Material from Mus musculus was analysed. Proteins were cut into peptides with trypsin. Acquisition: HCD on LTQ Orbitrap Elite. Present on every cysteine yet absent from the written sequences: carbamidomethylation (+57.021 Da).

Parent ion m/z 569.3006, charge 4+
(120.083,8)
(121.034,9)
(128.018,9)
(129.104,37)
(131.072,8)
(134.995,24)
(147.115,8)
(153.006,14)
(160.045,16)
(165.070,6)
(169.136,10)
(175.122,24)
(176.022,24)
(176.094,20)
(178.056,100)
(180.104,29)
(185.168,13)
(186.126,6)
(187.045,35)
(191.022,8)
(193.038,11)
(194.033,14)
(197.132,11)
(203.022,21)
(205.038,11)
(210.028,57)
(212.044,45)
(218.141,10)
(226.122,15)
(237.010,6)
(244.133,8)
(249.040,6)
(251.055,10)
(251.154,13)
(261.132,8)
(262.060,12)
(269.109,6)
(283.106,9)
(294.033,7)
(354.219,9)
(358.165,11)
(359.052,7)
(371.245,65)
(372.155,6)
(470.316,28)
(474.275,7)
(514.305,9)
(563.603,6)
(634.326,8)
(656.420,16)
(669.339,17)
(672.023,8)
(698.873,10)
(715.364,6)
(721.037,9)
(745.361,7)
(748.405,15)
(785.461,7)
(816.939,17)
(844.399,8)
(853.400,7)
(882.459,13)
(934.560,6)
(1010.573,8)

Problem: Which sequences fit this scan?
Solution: LM[Oxidation]LHMHVDRDPQESVVPVR (85%)

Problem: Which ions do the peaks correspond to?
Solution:
ion	m/z
y1	175.122
y3++	186.126
b2-CH4SO	197.132
b2	261.132
y3-NH3	354.219
y3	371.245
y4	470.316
y16+++	634.326
y6	656.420
y17+++	672.023
y12++	698.873
y18+++	721.037
b12++	745.361
y13++	748.405
y7	785.461
y14++	816.939
b14-H2O++	844.399
b14++	853.400
y15++	882.459
y9	1010.573